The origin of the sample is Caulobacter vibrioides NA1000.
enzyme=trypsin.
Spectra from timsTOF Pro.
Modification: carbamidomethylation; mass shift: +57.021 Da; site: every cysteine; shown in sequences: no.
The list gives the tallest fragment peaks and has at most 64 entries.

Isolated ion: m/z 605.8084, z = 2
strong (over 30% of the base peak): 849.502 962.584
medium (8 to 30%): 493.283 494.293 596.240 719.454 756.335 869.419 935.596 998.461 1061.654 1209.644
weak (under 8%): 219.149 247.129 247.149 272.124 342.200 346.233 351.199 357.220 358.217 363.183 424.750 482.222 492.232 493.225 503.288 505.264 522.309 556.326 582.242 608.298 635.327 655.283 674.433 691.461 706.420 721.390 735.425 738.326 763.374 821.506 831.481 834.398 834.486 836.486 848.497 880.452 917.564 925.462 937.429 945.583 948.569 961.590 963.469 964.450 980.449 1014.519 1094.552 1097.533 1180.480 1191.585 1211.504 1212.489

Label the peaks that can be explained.
b3: 342.200
y3: 363.183
y4: 492.232
b5: 556.326
y5: 655.283
y6-H2O: 738.326
y6: 756.335
y7: 869.419
y8-H2O: 980.449
y8: 998.461
y9: 1097.533

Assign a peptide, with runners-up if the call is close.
{"LVEITYEGMR": 0.99}

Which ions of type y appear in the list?
y3, y4, y5, y6, y7, y8 and y9.

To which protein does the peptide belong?
Methionine aminopeptidase (map, A0A0H3C9X3), residues 138 to 147.